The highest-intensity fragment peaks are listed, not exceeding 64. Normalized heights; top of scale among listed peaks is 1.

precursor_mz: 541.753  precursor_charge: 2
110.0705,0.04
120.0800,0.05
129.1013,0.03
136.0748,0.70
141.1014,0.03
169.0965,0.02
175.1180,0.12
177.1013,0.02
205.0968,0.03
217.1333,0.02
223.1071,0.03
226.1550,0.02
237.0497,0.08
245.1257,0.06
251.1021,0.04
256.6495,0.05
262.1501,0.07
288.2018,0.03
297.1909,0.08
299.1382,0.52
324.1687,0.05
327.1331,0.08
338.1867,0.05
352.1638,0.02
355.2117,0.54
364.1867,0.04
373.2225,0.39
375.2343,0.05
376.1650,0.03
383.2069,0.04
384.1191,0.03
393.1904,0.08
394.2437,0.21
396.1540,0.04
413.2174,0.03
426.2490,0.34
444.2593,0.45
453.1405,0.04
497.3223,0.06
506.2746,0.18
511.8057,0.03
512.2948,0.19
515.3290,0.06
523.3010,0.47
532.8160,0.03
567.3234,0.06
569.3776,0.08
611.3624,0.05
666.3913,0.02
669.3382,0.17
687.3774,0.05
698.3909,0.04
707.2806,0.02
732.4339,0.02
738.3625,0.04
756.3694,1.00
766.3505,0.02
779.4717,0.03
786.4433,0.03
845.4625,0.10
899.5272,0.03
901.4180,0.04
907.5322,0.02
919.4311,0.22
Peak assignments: 756.37 is y6; 136.07 is immonium Y; 299.14 is a2; 919.43 is y7; 506.27 is y4; 669.34 is y5; 175.12 is y1; 327.13 is b2; 393.19 is y3; 262.15 is y2; 245.13 is y2-17; 738.36 is y6-18; 901.42 is y7-18; 396.15 is b3-18; 251.10 is internal-YS; 364.19 is internal-SYL; 376.17 is y3-17; 223.11 is internal-YS-28
Proposed peptides:
1. YYSYLMSR	99%
Modified residues: none; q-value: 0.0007; From protein: Mitochondrial intermediate peptidase (MIPEP, Q99797); Protein positions: 632-639; Organism: Homo sapiens; Measured neutral mass: 1081.491 Da; Order not shown by the fragments: none

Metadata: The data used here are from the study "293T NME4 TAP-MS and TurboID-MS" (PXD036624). Organism: Homo sapiens. Sample conditions: strain: HEK293T; material: cells; treatment: bait: NME4. Digestion enzyme: trypsin. The fragmentation method was HCD, and the measurements were made on Q Exactive HF.